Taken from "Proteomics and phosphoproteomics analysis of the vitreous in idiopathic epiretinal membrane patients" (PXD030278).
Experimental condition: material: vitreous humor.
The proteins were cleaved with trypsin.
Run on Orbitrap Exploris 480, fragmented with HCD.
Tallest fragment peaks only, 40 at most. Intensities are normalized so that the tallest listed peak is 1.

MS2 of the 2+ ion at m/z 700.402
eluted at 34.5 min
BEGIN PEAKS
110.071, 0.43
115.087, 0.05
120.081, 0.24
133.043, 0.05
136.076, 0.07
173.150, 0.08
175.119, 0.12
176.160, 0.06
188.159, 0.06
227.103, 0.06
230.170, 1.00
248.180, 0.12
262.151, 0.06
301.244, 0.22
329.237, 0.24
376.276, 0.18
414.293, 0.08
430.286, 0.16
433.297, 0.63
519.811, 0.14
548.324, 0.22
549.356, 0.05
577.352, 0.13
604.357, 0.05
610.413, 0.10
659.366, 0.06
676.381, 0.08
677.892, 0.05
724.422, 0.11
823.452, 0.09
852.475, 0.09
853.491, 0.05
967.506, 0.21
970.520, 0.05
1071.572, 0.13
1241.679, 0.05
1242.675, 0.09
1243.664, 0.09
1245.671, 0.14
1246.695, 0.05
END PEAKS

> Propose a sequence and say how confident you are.
* [TMT6plex]-VTFFQN[Deamidated]GK[TMT6plex] | confident, 99%

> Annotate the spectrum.
mz,ion
376.28,y1
433.30,y2
548.32,y3
676.38,y4
823.45,y5
970.52,y6
1071.57,y7
329.24,b1
430.29,b2
577.35,b3
724.42,b4
852.48,b5
967.51,b6
301.24,a1
549.36,a3
120.08,immonium F
230.17,whole tag

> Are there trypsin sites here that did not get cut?
None present.